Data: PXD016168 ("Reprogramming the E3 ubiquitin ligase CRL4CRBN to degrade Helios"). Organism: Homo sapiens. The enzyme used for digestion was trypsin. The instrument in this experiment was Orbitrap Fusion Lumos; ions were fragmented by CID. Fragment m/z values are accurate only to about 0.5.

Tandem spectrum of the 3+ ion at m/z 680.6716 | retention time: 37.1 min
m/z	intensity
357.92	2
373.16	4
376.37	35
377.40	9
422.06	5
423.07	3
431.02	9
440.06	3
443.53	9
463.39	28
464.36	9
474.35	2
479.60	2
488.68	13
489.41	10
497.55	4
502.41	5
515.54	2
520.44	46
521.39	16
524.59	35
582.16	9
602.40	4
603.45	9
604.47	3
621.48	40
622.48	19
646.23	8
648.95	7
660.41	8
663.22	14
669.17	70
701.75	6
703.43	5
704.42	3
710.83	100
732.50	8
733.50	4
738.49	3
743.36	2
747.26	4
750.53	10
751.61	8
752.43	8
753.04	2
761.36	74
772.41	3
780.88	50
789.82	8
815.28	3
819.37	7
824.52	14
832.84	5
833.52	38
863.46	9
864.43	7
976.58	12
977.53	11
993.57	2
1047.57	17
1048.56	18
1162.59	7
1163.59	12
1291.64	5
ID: [TMT6plex]-ENETC[Carbamidomethyl]LADQETGSK[TMT6plex] - 99%
PTMs: a TMT 6/10/11-plex tag on the N-terminus, carbamidomethylation on C5 and a TMT 6/10/11-plex tag on K14
Calculated monoisotopic mass: 2038.9883 Da
Precursor mass error: +2.3 ppm
Backbone bonds with an ion: 11 of 13
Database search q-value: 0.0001
Stretches of unproven order: E1-E3
Peak assignments:
376.37,y1
377.40,y1+i
463.39,y2
464.36,y2+i
497.55,y7^2
502.41,y3-18
520.44,y3
521.39,y3+i
524.59,b7^2
582.16,b8^2
602.40,b3
603.45,y4-18
621.48,y4
622.48,y4+i
646.23,b9^2
660.41,y10-18^2
669.17,y10^2
703.43,b4
704.42,b4+i
732.50,y5-18
750.53,y5
789.82,b12^2
863.46,b5
976.58,b6
993.57,y7
1047.57,b7
1162.59,b8